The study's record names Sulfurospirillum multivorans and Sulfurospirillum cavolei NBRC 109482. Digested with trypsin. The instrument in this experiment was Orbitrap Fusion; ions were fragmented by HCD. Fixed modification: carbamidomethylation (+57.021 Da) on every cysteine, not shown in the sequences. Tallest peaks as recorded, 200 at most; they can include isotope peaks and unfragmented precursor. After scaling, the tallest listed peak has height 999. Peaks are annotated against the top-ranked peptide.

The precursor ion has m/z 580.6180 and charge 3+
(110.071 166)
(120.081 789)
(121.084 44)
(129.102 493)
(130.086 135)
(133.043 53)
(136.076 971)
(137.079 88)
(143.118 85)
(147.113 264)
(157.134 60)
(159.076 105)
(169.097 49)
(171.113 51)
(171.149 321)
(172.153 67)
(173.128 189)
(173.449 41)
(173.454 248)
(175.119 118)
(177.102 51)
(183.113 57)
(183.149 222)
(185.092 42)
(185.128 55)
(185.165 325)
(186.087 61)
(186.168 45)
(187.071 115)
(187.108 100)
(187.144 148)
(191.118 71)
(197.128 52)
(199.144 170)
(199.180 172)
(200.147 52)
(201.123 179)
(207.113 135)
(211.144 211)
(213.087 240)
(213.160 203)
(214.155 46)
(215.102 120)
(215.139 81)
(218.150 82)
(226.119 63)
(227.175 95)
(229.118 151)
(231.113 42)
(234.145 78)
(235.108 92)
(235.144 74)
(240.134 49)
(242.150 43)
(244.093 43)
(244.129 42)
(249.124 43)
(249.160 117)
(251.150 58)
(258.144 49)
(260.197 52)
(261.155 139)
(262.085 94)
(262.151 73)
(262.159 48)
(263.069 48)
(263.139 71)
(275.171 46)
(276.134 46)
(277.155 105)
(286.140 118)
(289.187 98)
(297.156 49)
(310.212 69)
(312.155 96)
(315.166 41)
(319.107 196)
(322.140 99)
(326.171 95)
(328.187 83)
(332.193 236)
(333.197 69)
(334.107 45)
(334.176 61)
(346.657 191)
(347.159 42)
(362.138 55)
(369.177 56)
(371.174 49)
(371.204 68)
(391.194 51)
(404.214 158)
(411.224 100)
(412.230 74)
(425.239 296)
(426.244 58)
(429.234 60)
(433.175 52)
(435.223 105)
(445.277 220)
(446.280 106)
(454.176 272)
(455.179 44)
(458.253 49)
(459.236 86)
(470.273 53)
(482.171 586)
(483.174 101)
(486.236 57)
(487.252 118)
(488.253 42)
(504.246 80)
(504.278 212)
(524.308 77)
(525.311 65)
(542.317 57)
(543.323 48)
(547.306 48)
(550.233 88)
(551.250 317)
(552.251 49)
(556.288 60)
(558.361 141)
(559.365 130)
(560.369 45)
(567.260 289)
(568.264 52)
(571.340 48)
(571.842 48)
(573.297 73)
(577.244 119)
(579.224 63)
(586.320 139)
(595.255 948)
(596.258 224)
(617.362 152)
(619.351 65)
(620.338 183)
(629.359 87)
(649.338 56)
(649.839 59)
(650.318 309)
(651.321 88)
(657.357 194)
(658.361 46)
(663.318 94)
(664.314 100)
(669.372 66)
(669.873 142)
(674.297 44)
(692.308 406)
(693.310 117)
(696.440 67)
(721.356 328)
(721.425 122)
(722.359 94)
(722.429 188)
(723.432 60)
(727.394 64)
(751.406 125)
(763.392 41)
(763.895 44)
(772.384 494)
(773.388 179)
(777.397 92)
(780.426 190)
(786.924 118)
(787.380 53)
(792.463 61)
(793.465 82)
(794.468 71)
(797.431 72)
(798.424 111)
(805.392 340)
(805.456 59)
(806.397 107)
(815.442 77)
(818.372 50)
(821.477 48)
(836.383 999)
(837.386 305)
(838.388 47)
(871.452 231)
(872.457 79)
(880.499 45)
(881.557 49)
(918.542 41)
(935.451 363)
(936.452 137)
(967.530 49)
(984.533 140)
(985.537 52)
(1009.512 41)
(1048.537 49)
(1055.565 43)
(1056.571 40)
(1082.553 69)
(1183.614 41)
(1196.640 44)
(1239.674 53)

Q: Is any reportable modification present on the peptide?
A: Yes, it carries oxidation on M12.

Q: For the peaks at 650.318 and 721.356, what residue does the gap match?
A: The peaks are 71.038 apart, matching alanine (A) with residue mass 71.037.

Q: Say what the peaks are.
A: {"147.11": "y1", "218.15": "y2", "289.19": "y3", "404.21": "y4", "551.25": "y5", "650.32": "y6", "721.36": "y7", "836.38": "y8", "935.45": "y9", "1048.54": "y10", "573.30": "y11^2", "262.09": "b2", "319.11": "b3", "482.17": "b4", "595.26": "b5", "692.31": "b6", "805.39": "b7", "129.10": "y1-H2O", "130.09": "y1-NH3", "201.12": "y2-NH3", "487.25": "y5-CH4SO", "586.32": "y6-CH4SO", "657.36": "y7-CH4SO", "772.38": "y8-CH4SO", "818.37": "y8-H2O", "871.45": "y9-CH4SO", "984.53": "y10-CH4SO", "577.24": "b5-H2O", "674.30": "b6-H2O", "787.38": "b7-H2O", "133.04": "a1", "454.18": "a4", "567.26": "a5", "664.31": "a6", "777.40": "a7", "286.14": "VDA internal", "310.21": "PLV internal", "322.14": "TGY internal", "334.11": "M[+15.9949]DA internal", "334.18": "GYI internal", "362.14": "VM[+15.9949]D internal", "425.24": "PLVD internal", "433.18": "DAVM[+15.9949] internal", "435.22": "TGYI internal", "136.08": "imm Y", "137.08": "imm Y 13C", "426.24": "PLVD internal 13C", "455.18": "a4 13C", "483.17": "b4 13C", "488.25": "y5-CH4SO 13C", "552.25": "y5 13C", "568.26": "a5 13C", "596.26": "b5 13C", "651.32": "y6 13C", "658.36": "y7-CH4SO 13C", "693.31": "b6 13C", "722.36": "y7 13C", "773.39": "y8-CH4SO 13C", "806.40": "b7 13C", "837.39": "y8 13C", "838.39": "y8 13C2", "872.46": "y9-CH4SO 13C", "936.45": "y9 13C", "985.54": "y10-CH4SO 13C"}

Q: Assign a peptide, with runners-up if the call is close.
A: CTGYIPLVDAVM[+15.9949]DAAK
Estimated confidence: 0.99
Likely co-fragmented peptide: VVETILDSSAYLIANK/3 at m/z 579.32, with b2 199.14, y2 261.16, b3 328.19, y3 332.19, b4 429.23, y4 445.28, b5 542.32, y5 558.36, y6 721.43, y7 792.46